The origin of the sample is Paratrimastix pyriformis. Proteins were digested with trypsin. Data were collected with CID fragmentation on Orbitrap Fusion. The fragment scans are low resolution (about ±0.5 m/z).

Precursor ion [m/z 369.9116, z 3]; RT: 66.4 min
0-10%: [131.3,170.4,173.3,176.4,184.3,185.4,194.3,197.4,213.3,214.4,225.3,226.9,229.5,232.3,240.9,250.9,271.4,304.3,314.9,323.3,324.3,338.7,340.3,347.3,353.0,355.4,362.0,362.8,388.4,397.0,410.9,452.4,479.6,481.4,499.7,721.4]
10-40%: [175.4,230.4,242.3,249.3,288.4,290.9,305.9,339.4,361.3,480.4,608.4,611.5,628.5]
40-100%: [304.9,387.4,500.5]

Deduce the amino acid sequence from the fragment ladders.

Since the precursor at m/z 369.9116 has charge 3+, its neutral mass is 1106.713 Da.

y series (read from the C-terminus; start 19.018, water plus a proton):
y1 175.4: +156.4 = R
y2 288.4: +113.0 = L/I
y3 387.4: +99.0 = V
y4 500.5: +113.1 = L/I
y5 628.5: +128.0 = Q
From the last y ion to the whole peptide (MH+): 479.2 = possibly H + L/I, or S + Y, after taking off the terminal +229.16

Reading from the N-terminal end, the b series starts at a proton (1.007):
b2 480.4: +479.4 = possibly H + L/I, or S + Y, after taking off the terminal +229.16
b3 608.4: +128.0 = Q

Sequence with mass gaps: (479.4 Da)QLVLR. I and L are not distinguished.

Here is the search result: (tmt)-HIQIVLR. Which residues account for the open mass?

- (tmt)-HI: calculated 479.306, observed 479.4
The whole peptide comes to 1106.713 Da, against 1106.713 measured.

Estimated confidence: 0.99
Fragment ions: y1 (175.4); y2 (288.4); y3 (387.4); y4 (500.5); y4++ (250.9); y5 (628.5); y5++ (314.9); b1++ (184.3); b2 (480.4); b2++ (240.9); b3 (608.4); b3++ (304.9); b4++ (361.3); b5++ (410.9); y5-NH3 (611.5); a1 (339.4); y3 isotope (388.4); b2 isotope (481.4)